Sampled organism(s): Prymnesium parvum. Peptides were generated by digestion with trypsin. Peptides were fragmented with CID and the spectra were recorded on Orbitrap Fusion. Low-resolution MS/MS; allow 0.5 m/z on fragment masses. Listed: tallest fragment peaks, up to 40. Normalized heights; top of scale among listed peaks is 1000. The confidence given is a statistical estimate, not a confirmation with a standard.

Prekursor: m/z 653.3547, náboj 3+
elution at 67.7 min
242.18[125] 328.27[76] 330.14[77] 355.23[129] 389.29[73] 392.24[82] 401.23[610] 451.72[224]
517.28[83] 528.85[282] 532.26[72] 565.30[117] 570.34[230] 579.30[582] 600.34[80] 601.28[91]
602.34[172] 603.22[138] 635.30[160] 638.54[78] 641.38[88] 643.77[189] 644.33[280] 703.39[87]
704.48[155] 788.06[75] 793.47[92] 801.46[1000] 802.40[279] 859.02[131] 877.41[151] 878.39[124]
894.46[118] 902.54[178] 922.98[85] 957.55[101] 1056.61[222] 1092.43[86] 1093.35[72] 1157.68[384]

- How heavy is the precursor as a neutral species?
  Result 1957.042 Da; calc: (m/z − 1.00728) × 3.

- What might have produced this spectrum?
  1. IGAIFKEPTVTPTAEQQK, probability 99%

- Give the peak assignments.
  242.18	b3
355.23	b4
401.23	y7²⁺
451.72	y8²⁺
528.85	b10²⁺
532.26	y4
570.34	b11-H2O²⁺
579.30	b11²⁺
600.34	y11²⁺
704.48	y6
793.47	y14-H2O²⁺
801.46	y7
859.02	y15²⁺
894.46	y16²⁺
902.54	y8
922.98	y17²⁺
957.55	b9
1056.61	b10
1157.68	b11

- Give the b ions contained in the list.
  b3, b4, b9, b10 and b11.

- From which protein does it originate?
  EF-hand domain-containing protein (AB1Y20_002671, A0AB34J9Q4), residues 68 to 85.

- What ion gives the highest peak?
  m/z: 801.46 | Ion: y7 | Description: the last 7 residues (PTAEQQK), charge 1+